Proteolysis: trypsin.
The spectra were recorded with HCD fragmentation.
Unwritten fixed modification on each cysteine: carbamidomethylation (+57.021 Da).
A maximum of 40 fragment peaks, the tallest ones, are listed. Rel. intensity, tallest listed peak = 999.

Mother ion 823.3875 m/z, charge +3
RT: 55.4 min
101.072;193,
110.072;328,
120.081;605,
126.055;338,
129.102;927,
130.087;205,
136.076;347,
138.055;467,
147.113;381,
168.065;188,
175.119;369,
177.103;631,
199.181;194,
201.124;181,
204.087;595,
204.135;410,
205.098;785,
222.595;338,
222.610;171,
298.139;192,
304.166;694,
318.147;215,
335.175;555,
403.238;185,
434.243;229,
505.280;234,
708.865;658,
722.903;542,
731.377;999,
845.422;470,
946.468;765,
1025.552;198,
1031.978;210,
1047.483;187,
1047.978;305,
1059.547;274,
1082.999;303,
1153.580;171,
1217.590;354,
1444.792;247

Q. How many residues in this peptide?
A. The peptide is 24 residues long.

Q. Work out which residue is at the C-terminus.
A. K = lysine.

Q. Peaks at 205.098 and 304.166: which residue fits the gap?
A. Taking the difference yields 99.068, in agreement with valine (V), residue mass 99.068.

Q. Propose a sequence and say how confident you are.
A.
1. GFVASSKPSN(deam)GCSELTNPEAVMGK, 99%

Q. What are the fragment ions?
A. y1 = 147.113; y2 = 204.135; y3 = 335.175; y4 = 434.243; y5 = 505.280; y7 = 731.377; y8 = 845.422; y9 = 946.468; y10 = 1059.547; y20++ = 1047.483; y21++ = 1082.999; b2 = 205.098; b3 = 304.166; y1-H2O = 129.102; y1-NH3 = 130.087; y3-NH3 = 318.147; a2 = 177.103; int(PEA) = 298.139; imm F = 120.081; y20++ isotope = 1047.978

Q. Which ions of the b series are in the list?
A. b2 and b3.

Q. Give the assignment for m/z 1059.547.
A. At m/z 1059.547: y10, corresponding to the last 10 residues (LTNPEAVMGK), charge 1+.

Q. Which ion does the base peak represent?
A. m/z 731.377 = y7; the last 7 residues (PEAVMGK), charge 1+.